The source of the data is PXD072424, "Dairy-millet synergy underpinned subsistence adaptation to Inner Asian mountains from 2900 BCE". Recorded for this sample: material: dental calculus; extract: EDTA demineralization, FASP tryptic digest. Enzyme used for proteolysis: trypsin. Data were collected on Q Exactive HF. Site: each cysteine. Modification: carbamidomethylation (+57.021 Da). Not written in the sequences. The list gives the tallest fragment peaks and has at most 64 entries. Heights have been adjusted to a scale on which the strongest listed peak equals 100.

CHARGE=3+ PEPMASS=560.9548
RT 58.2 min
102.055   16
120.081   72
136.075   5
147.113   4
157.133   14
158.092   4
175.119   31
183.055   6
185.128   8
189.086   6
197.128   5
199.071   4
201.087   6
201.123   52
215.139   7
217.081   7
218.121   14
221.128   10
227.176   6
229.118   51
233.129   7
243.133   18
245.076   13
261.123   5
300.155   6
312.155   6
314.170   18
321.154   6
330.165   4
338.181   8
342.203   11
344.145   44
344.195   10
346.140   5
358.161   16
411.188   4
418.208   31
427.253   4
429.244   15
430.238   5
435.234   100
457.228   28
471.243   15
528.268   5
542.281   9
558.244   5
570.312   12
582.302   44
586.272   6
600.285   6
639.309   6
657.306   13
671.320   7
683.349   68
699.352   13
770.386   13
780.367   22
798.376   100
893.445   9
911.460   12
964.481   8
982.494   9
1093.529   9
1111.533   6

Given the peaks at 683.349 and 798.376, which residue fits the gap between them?
The separation is 115.027, consistent with asparagine (N) with deamidation at residue mass 115.027.

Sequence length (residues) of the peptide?
Residues: 14.

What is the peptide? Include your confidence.
VEDIIEAIN(deam)TFPYR
Estimated confidence: 99%
Lower-ranked matches: n/a

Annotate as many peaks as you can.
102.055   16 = immonium E
120.081   72 = immonium F
136.075   5 = immonium Y
147.113   4 = ?
157.133   14 = int(AI-CO)
158.092   4 = y1-NH3
175.119   31 = y1
183.055   6 = ?
185.128   8 = int(AI)
189.086   6 = int(N(deam)T-CO)
197.128   5 = ?
199.071   4 = int(N(deam)T-H2O)
201.087   6 = int(EA)
201.123   52 = a2
215.139   7 = int(IE-CO)
217.081   7 = int(N(deam)T)
218.121   14 = y3^2
221.128   10 = ?
227.176   6 = int(II)
229.118   51 = b2
233.129   7 = int(PY-CO)
243.133   18 = int(IE)
245.076   13 = int(ED)
261.123   5 = int(PY)
300.155   6 = int(AIN(deam))
312.155   6 = int(IN(deam)T-H2O)
314.170   18 = int(IEA)
321.154   6 = y2-NH3
330.165   4 = int(IN(deam)T)
338.181   8 = y2
342.203   11 = int(DII)
344.145   44 = b3
344.195   10 = ?
346.140   5 = ?
358.161   16 = int(EDI)
411.188   4 = ?
418.208   31 = y3-NH3
427.253   4 = int(IIEA)
429.244   15 = ?
430.238   5 = ?
435.234   100 = y3
457.228   28 = b4
471.243   15 = int(EDII)
528.268   5 = ?
542.281   9 = ?
558.244   5 = ?
570.312   12 = b5
582.302   44 = y4
586.272   6 = ?
600.285   6 = ?
639.309   6 = ?
657.306   13 = ?
671.320   7 = ?
683.349   68 = y5
699.352   13 = b6
770.386   13 = b7
780.367   22 = y6-H2O
798.376   100 = y6
893.445   9 = y7-H2O
911.460   12 = y7
964.481   8 = y8-H2O
982.494   9 = y8
1093.529   9 = y9-H2O
1111.533   6 = y9

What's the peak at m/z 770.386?
The signal at m/z 770.386 corresponds to b7, namely the first 7 residues (VEDIIEA), charge 1+.

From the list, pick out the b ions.
b2, b3, b4, b5, b6 and b7.

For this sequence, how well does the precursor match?
Error in ppm: +1.1 (calculated m/z 560.9542).